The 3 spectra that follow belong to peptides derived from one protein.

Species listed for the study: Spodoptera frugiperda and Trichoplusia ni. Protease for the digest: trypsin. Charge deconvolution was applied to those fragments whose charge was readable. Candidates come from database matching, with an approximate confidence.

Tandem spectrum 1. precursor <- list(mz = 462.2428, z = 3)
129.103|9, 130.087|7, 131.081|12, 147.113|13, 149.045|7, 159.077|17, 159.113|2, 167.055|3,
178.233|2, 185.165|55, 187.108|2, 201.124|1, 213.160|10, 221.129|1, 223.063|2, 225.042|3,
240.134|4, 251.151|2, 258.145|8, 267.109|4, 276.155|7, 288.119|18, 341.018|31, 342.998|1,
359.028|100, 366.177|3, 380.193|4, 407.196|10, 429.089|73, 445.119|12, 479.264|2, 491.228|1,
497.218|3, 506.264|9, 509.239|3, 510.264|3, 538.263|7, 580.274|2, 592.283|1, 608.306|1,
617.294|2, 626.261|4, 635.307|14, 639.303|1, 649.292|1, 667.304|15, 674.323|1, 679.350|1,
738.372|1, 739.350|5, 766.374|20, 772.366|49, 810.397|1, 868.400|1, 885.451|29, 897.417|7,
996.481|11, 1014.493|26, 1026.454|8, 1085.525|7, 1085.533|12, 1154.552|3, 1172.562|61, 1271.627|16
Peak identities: 147.113 is y(1), 276.155 is y(2), 407.196 is y(3), 506.264 is y(4), 635.307 is y(5), 772.366 is y(6), 885.451 is y(7), 1014.493 is y(8), 1085.533 is y(9), 1172.562 is y(10), 1271.627 is y(11), 213.160 is b(2), 129.103 is y(1)-H2O, 130.087 is y(1)-NH3, 258.145 is y(2)-H2O, 617.294 is y(5)-H2O, 996.481 is y(8)-H2O, 1154.552 is y(10)-H2O, 185.165 is a(2), 131.081 is SA-CO internal, 159.077 is SA internal, 159.113 is VS-CO internal, 187.108 is VS internal, 251.151 is LH internal, 267.109 is HE internal, 288.119 is SAE internal, 366.177 is HEV internal, 380.193 is ELH internal, 479.264 is LHEV internal, 497.218 is HEVM internal, 509.239 is ELHE internal
Match: LVSAELHEVMEK
Probability: 99%
Other possibilities: none

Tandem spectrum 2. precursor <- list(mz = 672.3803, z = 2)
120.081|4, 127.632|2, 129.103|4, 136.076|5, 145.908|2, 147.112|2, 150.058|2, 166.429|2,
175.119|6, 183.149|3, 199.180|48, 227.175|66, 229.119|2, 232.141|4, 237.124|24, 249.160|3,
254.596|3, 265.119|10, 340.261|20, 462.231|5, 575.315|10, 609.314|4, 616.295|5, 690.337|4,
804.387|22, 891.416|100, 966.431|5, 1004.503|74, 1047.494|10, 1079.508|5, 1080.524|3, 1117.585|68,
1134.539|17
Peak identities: 175.119 is y(1), 232.141 is y(2), 462.231 is y(4), 575.315 is y(5), 690.337 is y(6), 804.387 is y(7), 891.416 is y(8), 1004.503 is y(9), 1117.585 is y(10), 227.175 is b(2), 340.261 is b(3), 199.180 is a(2), 229.119 is DI internal
Match: ILLLSNDITEGR
Probability: 99%
Other possibilities: none

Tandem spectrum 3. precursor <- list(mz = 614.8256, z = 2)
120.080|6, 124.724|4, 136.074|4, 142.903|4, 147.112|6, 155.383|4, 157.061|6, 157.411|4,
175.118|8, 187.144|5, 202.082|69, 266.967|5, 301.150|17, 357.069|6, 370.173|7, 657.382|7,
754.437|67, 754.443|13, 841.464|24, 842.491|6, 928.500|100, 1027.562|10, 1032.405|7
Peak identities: 175.118 is y(1), 657.382 is y(5), 754.437 is y(6), 841.464 is y(7), 928.500 is y(8), 1027.562 is y(9), 202.082 is b(2), 301.150 is b(3), 370.173 is b(4)-H2O, 120.080 is imm. F
Match: SNVSSPFHVVR
Probability: 99%
Other possibilities: none

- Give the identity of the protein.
  Small subunit processome component 20 homolog (LOC113494703, A0A7E5VKX4, Trichoplusia ni).